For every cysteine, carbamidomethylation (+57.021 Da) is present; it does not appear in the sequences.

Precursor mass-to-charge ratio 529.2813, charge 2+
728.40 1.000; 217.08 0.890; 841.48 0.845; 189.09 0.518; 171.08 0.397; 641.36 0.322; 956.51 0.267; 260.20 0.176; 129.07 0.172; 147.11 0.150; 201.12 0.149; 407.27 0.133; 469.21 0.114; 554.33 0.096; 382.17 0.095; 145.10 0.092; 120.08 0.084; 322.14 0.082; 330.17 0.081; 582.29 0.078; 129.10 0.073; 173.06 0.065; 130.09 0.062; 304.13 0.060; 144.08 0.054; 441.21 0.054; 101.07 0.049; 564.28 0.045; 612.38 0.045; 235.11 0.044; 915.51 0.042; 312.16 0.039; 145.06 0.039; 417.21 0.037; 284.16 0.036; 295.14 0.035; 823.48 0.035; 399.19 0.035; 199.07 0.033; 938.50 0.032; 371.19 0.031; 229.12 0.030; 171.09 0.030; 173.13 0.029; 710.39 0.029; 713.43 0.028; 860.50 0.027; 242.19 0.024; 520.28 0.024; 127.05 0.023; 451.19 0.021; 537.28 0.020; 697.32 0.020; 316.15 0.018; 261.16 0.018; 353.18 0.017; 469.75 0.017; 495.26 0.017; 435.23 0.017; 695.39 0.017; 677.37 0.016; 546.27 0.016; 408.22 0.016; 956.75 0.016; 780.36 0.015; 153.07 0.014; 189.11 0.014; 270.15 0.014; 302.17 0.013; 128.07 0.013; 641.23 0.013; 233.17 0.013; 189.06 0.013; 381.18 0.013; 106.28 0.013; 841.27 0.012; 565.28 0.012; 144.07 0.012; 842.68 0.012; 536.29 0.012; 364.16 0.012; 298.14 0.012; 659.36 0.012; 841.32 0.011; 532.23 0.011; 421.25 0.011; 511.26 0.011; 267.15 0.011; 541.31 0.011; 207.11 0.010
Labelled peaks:
ion	m/z
y1 +K	147.11
y2 +L	260.20
y3 +F	407.27
y4 +F	554.33
y5 +S	641.36
y6 +S	728.40
y7 +L	841.48
y7^2+	421.25
y8 +D	956.51
b2 +TD	217.08
b3 +L	330.17
y1-H2O	129.10
y1-NH3	130.09
y2-H2O	242.19
y6-H2O	710.39
y7-H2O	823.48
y8-H2O	938.50
y8-H2O^2+	469.75
b2-H2O	199.07
b3-H2O	312.16
b7-H2O	780.36
a2	189.09
a3	302.17
precursor-H2O^2+	520.28
internal LS-CO	173.13
internal LS	201.12
internal SF-CO	207.11
internal DL	229.12
internal FL-CO	233.17
internal SF	235.11
internal FL	261.16
internal FF-CO	267.15
internal FF	295.14
internal DLS-H2O	298.14
internal SSF-H2O	304.13
internal DLS	316.15
internal SSF	322.14
internal SFF-H2O	364.16
internal SFF	382.17
internal SSFF	469.21
internal SFFL	495.26
immonium F	120.08
Candidate sequences:
1. TDLSSFFLK - almost certain, 99%
Elemental formula: C50H76N10O15 | Calculated mass: 1056.5492 Da | Mass error: -1.1 ppm | Intensity explained: 76% | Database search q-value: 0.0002 | Organism: Bacteroides intestinalis | Order not shown by the fragments: none

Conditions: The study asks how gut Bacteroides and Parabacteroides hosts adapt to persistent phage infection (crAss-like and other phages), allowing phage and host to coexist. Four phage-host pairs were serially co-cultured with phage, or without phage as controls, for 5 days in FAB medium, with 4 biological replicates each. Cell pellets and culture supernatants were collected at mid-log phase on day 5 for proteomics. The digestion used trypsin. The peptide ions were fragmented by HCD; the mass spectrometer was Orbitrap Exploris 480.